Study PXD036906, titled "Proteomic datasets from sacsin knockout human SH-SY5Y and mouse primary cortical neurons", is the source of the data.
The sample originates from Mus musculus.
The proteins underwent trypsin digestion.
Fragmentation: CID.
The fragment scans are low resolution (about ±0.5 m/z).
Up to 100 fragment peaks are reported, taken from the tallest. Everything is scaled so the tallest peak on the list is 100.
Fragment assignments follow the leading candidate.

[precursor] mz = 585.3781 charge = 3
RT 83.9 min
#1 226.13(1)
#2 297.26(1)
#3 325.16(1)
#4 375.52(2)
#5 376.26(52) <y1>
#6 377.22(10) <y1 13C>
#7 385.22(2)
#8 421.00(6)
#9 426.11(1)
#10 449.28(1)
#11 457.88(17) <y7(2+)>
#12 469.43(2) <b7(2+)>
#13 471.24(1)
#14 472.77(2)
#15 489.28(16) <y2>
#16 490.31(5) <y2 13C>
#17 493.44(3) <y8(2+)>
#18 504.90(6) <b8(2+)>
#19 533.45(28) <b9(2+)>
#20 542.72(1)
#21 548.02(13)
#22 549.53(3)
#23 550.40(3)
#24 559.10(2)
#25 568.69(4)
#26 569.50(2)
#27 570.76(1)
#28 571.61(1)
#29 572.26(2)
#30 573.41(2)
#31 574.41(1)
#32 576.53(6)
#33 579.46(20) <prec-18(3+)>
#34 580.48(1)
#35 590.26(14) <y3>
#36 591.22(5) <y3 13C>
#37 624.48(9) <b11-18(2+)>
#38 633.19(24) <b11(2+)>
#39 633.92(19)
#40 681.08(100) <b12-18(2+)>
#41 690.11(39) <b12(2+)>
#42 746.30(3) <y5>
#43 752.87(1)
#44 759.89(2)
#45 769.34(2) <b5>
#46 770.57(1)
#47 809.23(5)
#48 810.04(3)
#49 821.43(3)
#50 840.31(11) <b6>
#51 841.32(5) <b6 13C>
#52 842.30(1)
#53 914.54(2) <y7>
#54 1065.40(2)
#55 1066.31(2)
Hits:
1. [TMT6plex]-VELVVAPAGVTLK[TMT6plex]: 0.99
Theoretical neutral mass: 1753.1119 Da; Matched intensity: 79%; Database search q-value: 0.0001; Protein: Inosine-5'-monophosphate dehydrogenase 1 (Impdh1, P50096); Protein positions: 183-195; Species: Mus musculus; Stretches of unproven order: V1-V5